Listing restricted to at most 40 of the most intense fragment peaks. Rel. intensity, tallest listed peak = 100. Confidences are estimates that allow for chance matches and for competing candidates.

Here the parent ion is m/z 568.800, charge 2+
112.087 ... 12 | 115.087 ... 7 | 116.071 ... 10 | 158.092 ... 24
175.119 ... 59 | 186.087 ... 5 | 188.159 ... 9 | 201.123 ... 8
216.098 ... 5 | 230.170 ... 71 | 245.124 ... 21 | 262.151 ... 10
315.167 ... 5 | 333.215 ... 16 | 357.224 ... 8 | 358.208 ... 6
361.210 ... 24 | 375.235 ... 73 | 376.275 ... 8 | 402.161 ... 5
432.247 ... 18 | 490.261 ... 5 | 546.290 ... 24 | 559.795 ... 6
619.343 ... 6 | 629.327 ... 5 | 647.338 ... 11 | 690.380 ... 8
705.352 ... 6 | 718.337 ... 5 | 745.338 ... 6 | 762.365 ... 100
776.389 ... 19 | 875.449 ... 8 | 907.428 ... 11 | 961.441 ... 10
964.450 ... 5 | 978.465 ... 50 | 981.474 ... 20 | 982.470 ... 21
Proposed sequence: [+229.1629]-MANTDLSR - 0.99
Calculated monoisotopic mass: 1135.5858 Da
From protein: Large ribosomal subunit protein uL4 (RpL4, P09180)
Position in protein: 287-294
Species: Drosophila melanogaster
Neutral mass: 1135.585 Da
Residues the ladder does not order: none
Ions assigned: b5 at 762.365 | y3 at 375.235 | tag ion at 230.170 | y1 at 175.119 | b3 at 546.290 | b1 at 361.210 | y1-NH3 at 158.092 | y2-NH3 at 245.124 | y7 at 776.389 | b2 at 432.247 | a1 at 333.215 | imm R-NH3 at 112.087 | b4 at 647.338 | y2 at 262.151 | y3-H2O at 357.224 | b6 at 875.449 | int. LS at 201.123 | y6 at 705.352 | b5-NH3 at 745.338 | precursor-H2O^2 at 559.795 | a4 at 619.343 | y3-NH3 at 358.208 | int. NT at 216.098 | int. AN at 186.087 | int. ANTD at 402.161 | y4 at 490.261 | b4-H2O at 629.327

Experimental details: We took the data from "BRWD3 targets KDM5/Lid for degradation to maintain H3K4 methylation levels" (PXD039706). Species: Drosophila melanogaster. The study asks how the Cul4-DDB1 substrate receptor BRWD3 controls H3K4 methylation in Drosophila. Anti-HA immunoprecipitates from embryos expressing BRWD3-HA and from Oregon-R control embryos (three biological replicates each) were TMT-labelled, pooled and analysed together to find BRWD3 interactors. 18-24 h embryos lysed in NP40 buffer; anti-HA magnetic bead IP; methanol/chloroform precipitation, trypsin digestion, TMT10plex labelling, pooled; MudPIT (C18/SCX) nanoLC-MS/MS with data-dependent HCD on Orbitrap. Sample conditions: material: embryos; time: 18-24 h after egg laying; extract: anti-HA immunoprecipitation; mixed conditions: BRWD3-HA IP and Oregon-R control IP, 3 replicates each. enzyme=trypsin. The peptide ions were fragmented by HCD; the mass spectrometer was Orbitrap Fusion.